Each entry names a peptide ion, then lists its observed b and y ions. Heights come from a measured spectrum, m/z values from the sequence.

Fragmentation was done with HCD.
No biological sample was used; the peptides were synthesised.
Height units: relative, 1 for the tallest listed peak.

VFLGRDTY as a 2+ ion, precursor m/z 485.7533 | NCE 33
182.081,0.090 [y1];
247.144,0.170 [b2];
362.685,0.010 [y6^2];
554.257,0.010 [y4];
611.278,0.420 [y5];
724.362,1.000 [y6];
789.425,0.020 [b7];
871.431,0.330 [y7]

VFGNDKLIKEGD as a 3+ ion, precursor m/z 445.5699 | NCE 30
134.045,0.110 [y1];
191.066,0.070 [y2];
247.144,0.060 [b2];
320.109,0.050 [y3];
401.737,0.060 [y7^2];
418.208,0.010 [b4];
448.204,0.400 [y4];
459.251,0.070 [y8^2];
516.272,0.080 [y9^2];
544.783,0.650 [y10^2];
561.288,0.240 [y5];
618.317,1.000 [y11^2];
674.372,0.160 [y6];
802.467,0.070 [y7];
917.494,0.050 [y8];
1031.537,0.020 [y9];
1088.558,0.020 [y10]

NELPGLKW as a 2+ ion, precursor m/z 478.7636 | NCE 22
205.097,0.070 [y1];
244.093,0.480 [b2];
300.679,0.050 [y5^2];
333.192,0.040 [y2];
357.177,0.390 [b3];
357.221,0.030 [y6^2];
503.298,0.030 [y4];
600.350,1.000 [y5];
624.335,0.020 [b6];
713.434,0.300 [y6];
842.477,0.020 [y7]

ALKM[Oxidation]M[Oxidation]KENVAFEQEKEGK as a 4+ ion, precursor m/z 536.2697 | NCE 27
147.113,0.400 [y1];
185.128,0.200 [b2];
204.134,0.400 [y2];
497.746,0.200 [y8^2];
533.264,0.600 [y9^2];
574.794,0.400 [b10^2];
590.314,0.200 [y5];
610.618,0.400 [y15^3];
646.982,0.200 [b16^3];
648.328,0.200 [b11^2];
653.317,1.000 [y16^3];
712.849,0.200 [b12^2]

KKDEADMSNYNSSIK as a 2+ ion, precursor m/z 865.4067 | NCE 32
147.113,0.510 [y1];
257.197,0.470 [b2];
260.197,0.190 [y2];
347.229,0.200 [y3];
372.224,0.180 [b3];
434.261,0.310 [y4];
501.267,0.210 [b4];
548.304,0.270 [y5];
572.304,0.190 [b5];
687.331,0.420 [b6];
692.296,0.150 [b12^2];
711.367,0.250 [y6];
792.354,0.150 [b14^2];
801.359,1.000 [y14^2];
818.371,0.230 [b7];
825.410,0.190 [y7];
905.403,0.080 [b8];
912.442,0.420 [y8];
1019.446,0.110 [b9];
1043.483,0.720 [y9];
1158.510,0.470 [y10];
1182.510,0.160 [b10];
1229.547,0.450 [y11];
1296.552,0.130 [b11];
1358.589,0.390 [y12];
1470.617,0.120 [b13];
1473.616,0.820 [y13];
1583.701,0.140 [b14];
1601.711,0.140 [y14]

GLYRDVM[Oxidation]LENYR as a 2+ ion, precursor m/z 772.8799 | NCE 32
171.113,0.170 [b2];
175.119,1.000 [y1];
334.176,0.100 [b3];
338.182,0.410 [y2];
426.208,0.060 [b7^2];
452.225,0.800 [y3];
490.277,0.310 [b4];
581.268,0.280 [y4];
605.304,0.660 [b5];
606.296,0.260 [y9^2];
687.827,0.050 [y10^2];
694.352,0.400 [y5];
704.373,0.210 [b6];
841.387,0.190 [y6];
851.408,0.180 [b7];
940.456,0.200 [y7];
964.492,0.090 [b8];
1055.483,0.260 [y8];
1093.535,0.250 [b9];
1207.578,0.130 [b10];
1370.641,0.070 [b11]

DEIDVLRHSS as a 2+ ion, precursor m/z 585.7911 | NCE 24
106.050,0.050 [y1];
193.082,0.200 [y2];
245.077,0.980 [b2];
330.141,0.170 [y3];
349.701,0.070 [y6^2];
358.161,0.190 [b3];
407.214,0.210 [y7^2];
463.756,1.000 [y8^2];
473.188,0.380 [b4];
486.242,0.330 [y4];
489.754,0.460 [b8^2];
528.278,0.360 [y9^2];
533.270,0.910 [b9^2];
572.256,0.190 [b5];
599.326,0.650 [y5];
685.340,0.040 [b6];
698.394,0.390 [y6];
813.421,0.960 [y7];
841.441,0.290 [b7];
926.505,0.330 [y8];
978.500,0.130 [b8]